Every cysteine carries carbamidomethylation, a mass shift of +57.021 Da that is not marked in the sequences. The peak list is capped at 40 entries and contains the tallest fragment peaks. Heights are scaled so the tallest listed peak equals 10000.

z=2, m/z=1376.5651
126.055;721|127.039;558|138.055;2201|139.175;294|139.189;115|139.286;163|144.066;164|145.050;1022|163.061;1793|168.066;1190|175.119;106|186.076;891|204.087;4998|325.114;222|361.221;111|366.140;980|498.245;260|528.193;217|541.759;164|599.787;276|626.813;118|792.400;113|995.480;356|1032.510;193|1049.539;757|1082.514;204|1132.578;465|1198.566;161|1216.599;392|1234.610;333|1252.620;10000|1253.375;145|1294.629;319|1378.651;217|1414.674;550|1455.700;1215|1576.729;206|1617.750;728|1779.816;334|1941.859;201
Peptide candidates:
* GLSPGN[Glycan:HexNAc2Hex8]YSVR (90%)
Modifications: an N-glycan of composition HexNAc2Hex8 on N6
Formula: C109H178N16O65
Theoretical neutral mass: 2751.1115 Da
Precursor error: +1.5 ppm
Matched intensity: 73%
Bond coverage: 3 of 9
From protein: Insulin receptor (INSR, P06213)
Protein positions: 915-924
Protein's organism: Homo sapiens
Assigned peaks: HexNAc fragment at 138.055, HexNAc fragment at 144.066, HexNAc-2H2O at 168.066, y(1)+ at 175.119, HexNAc-H2O at 186.076, HexNAc at 204.087, y(3)+ at 361.221, HexHexNAc at 366.140, Hex2HexNAc at 528.193, Y1++ at 626.813, y(7)+ at 792.400, Y0+ at 1049.539, Y1+ at 1252.620, Y2+ at 1455.700, Y3+ at 1617.750, Y4+ at 1779.816, Y5+ at 1941.859

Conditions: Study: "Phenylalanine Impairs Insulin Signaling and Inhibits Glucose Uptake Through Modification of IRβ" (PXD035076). The sample comes from Homo sapiens. Conditions of this sample: strain: HepG2; material: cells; genotype: ectopic expression of FLAG-tagged insulin receptor; extract: anti-FLAG immunoprecipitation of insulin receptor, on-bead trypsin digest. Proteolysis: trypsin. For these measurements the instrument was Orbitrap Fusion Lumos and fragmentation was done by HCD.